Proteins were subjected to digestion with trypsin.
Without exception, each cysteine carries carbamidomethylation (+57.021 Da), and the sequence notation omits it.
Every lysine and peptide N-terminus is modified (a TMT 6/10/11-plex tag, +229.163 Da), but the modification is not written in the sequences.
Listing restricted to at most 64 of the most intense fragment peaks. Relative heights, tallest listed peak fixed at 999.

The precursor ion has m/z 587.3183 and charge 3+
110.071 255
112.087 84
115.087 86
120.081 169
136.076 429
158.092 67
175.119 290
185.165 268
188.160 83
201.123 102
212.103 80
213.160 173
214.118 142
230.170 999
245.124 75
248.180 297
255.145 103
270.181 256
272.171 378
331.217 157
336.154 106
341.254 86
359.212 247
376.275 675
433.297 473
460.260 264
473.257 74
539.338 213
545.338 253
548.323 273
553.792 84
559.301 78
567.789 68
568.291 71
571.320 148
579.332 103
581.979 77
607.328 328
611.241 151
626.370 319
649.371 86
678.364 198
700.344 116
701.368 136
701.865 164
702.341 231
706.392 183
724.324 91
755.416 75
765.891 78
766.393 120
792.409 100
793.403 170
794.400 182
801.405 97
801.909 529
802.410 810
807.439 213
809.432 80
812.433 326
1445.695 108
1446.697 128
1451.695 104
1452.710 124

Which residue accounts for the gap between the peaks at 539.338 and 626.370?
Subtraction gives 87.032, which matches the residue mass of serine (S) (87.032).

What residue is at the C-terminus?
Lysine, symbol K.

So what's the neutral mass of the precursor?
Evaluating 3 × (m/z − 1.00728) gives 1758.933 Da.

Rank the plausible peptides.
  ETFANRGESYK - 99%

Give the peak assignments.
| m/z | ion |
|---|---|
| 376.275 | y1 |
| 539.338 | y2 |
| 626.370 | y3 |
| 755.416 | y4 |
| 812.433 | y5 |
| 701.368 | y10^2 |
| 359.212 | b1 |
| 460.260 | b2 |
| 607.328 | b3 |
| 678.364 | b4 |
| 792.409 | b5 |
| 567.789 | b8^2 |
| 331.217 | a1 |
| 579.332 | a3 |
| 112.087 | immonium R-NH3 |
| 120.081 | immonium F |
| 136.076 | immonium Y |
| 230.170 | cleaved tag |
| 568.291 | b8^2 13C |
| 701.865 | y10^2 13C |

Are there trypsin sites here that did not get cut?
1 found, after R6.

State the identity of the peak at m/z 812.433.
What appears at m/z 812.433 is y5, namely the last 5 residues (GESYK), charge 1+.